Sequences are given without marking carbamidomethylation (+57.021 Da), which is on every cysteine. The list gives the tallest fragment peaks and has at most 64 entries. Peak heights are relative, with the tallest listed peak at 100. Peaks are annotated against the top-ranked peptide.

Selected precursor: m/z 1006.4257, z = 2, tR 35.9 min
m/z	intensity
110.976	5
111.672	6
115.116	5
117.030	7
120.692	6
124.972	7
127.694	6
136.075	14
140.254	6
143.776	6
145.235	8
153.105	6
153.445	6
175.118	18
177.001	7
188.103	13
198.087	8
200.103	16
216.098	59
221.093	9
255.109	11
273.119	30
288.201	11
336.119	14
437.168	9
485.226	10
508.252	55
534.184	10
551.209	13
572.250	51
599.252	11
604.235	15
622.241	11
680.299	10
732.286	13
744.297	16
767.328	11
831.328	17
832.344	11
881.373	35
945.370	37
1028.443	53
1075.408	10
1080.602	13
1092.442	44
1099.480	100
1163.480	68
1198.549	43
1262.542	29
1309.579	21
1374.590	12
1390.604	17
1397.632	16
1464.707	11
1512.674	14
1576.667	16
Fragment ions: 175.12 y1, 572.25 y4, 744.30 y6, 831.33 y7, 945.37 y8, 1092.44 y9, 1163.48 y10, 1262.54 y11, 1390.60 y12, 1576.67 y14, 216.10 b2, 273.12 b3, 551.21 b5, 622.24 b6, 508.25 y4-CH4SO, 680.30 y6-CH4SO, 767.33 y7-CH4SO, 881.37 y8-CH4SO, 1028.44 y9-CH4SO, 1075.41 y9-NH3, 1099.48 y10-CH4SO, 1198.55 y11-CH4SO, 1512.67 y14-CH4SO, 198.09 b2-H2O, 255.11 b3-H2O, 534.18 b5-NH3, 604.24 b6-H2O, 832.34 b8-NH3, 188.10 a2, 200.10 internal-AQ, 221.09 internal-GY, 336.12 internal-GYD, 437.17 internal-TGYD, 136.08 Imm-Y
Peptide matches:
1) NTGYDAQVAFNSGN[Deamidated]SM[Oxidation]YR - high
Modifications: deamidation on N14 and oxidation on M16 | Elemental formula: C84H122N24O32S | Calculated monoisotopic mass: 2010.8378 Da | Precursor error: -0.5 ppm | Matched intensity: 82% | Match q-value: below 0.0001

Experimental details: Sample source (organism): Prevotella intermedia ATCC 25611 = DSM 20706. Sample conditions: strain: ATCC 25611. Protein digestion was performed with trypsin. Acquired on Orbitrap Fusion Lumos.